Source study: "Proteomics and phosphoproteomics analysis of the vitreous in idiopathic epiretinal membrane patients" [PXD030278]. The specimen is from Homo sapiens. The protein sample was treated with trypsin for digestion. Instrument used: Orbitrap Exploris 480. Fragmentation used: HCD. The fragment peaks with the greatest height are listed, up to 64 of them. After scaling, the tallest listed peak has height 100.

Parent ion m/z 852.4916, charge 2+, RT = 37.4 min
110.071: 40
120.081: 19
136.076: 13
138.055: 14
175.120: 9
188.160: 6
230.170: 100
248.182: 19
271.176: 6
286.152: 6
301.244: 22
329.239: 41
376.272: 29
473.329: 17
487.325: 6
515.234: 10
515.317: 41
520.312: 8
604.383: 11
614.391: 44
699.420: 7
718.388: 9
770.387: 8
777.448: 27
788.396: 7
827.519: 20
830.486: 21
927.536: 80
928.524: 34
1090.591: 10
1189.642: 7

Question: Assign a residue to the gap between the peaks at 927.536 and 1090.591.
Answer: Gap of 163.055 observed, consistent with residue mass 163.063 for tyrosine (Y).

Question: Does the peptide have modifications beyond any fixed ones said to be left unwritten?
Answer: Yes. Modification list: a TMT 6/10/11-plex tag on the N-terminus, succinylation on K8 and a TMT 6/10/11-plex tag on K9.

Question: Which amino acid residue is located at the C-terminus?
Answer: Lysine, written K.

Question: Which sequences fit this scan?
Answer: [TMT6plex]-VWVYPPEK[Succinyl]K[TMT6plex] 0.90

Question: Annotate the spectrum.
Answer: {"136.076": "imm. Y", "230.170": "cleaved tag", "301.244": "a1", "329.239": "b1", "376.272": "y1", "487.325": "a2", "515.317": "b2", "604.383": "y2", "614.391": "b3", "777.448": "b4", "830.486": "y4", "927.536": "y5", "1090.591": "y6"}